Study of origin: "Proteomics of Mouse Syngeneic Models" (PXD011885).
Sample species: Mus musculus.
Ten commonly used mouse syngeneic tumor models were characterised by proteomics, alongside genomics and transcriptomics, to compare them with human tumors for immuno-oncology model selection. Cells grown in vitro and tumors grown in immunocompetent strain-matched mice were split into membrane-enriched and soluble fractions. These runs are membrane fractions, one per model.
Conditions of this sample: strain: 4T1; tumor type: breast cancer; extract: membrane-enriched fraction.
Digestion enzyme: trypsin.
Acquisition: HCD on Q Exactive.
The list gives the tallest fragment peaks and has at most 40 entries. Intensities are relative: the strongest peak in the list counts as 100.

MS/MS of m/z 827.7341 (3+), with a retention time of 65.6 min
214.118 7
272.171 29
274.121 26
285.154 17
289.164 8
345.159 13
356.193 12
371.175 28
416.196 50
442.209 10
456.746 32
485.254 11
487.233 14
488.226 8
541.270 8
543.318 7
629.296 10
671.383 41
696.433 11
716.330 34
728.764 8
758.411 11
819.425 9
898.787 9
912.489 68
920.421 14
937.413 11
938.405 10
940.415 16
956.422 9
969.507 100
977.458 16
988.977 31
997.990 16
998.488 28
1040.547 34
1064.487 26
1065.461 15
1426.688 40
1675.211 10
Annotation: 272.171 (y2), 543.318 (y5), 671.383 (y7), 758.411 (y8), 912.489 (y10), 456.746 (y10²⁺), 969.507 (y11), 485.254 (y11²⁺), 1040.547 (y12), 1426.688 (y18), 997.990 (y25²⁺), 274.121 (b3), 345.159 (b4), 416.196 (b5), 487.233 (b6), 956.422 (b12), 988.977 (y25-H2O²⁺), 938.405 (b12-H2O), 214.118 (internal AAA), 285.154 (internal AAAA), 998.488 (y25²⁺ isotope)
Leading candidate: MAAAAAPGSGNGVGGGGGTAGPGSGAGTLPR (prob. 90%)
Mods: none | Calculated mass: 2480.1826 Da | Mass error: -0.9 ppm | Explained intensity: 69% | Peptide ends: one end was not made by the enzyme